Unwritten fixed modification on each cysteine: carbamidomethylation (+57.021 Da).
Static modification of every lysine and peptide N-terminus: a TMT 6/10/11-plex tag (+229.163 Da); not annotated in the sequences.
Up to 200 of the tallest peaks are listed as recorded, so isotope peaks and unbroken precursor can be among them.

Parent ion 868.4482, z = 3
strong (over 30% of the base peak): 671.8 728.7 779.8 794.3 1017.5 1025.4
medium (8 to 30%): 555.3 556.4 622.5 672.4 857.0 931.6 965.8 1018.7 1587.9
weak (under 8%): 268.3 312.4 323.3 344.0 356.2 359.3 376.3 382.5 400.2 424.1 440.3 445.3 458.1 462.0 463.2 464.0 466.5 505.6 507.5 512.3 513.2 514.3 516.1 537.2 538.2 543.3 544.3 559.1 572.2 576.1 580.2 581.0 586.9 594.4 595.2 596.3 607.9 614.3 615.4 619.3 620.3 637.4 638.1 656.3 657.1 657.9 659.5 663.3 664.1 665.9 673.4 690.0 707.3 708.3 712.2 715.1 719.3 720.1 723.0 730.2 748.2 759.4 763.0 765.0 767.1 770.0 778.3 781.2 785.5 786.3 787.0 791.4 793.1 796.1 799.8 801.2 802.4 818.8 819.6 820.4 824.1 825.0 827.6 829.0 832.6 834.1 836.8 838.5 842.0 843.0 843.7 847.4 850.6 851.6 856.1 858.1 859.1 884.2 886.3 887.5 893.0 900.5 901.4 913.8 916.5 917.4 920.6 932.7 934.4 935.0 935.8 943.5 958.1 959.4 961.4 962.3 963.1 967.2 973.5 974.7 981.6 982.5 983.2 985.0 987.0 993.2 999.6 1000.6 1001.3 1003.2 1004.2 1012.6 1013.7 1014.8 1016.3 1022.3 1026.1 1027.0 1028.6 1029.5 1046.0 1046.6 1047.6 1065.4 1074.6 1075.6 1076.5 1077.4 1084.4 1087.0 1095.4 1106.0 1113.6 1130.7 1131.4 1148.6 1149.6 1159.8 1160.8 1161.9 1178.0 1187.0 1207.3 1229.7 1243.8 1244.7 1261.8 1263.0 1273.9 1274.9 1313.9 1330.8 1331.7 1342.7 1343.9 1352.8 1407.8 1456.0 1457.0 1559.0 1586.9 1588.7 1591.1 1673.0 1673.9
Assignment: EPSAPSYNPAVLMPTYTPPQTL - 0.99
Matched intensity: 53%
Species: Paratrimastix pyriformis
Order not shown by the fragments: E1-A4, P5-N8, P9-V11, P14-Y16, P18-L22
Fragment assignments: 555.3 is y5; 656.3 is y6; 1017.5 is y9; 1148.6 is y10; 1261.8 is y11; 614.3 is b4; 1075.6 is b8; 671.8 is b11++; 728.7 is b12++; 1586.9 is b13; 794.3 is b13++; 974.7 is b16++; 1025.4 is b17++; 999.6 is y9-H2O; 965.8 is b16-H2O++; 622.5 is b10++ or y11-H2O++; 556.4 is y5 isotope; 615.4 is b4 isotope; 657.1 is y6 isotope; 1018.7 is y9 isotope; 1076.5 is b8 isotope; 1263.0 is y11 isotope

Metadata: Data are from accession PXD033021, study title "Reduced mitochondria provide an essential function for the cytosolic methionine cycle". Sample organism: Paratrimastix pyriformis. Sample details: material: cells; tmt channels: differential centrifugation subcellular fractions (LOPIT). The proteins were cleaved with trypsin. Mass spectrometer: Orbitrap Fusion. Fragmentation method: CID. Fragments were measured at unit resolution, so match them within 0.5 m/z.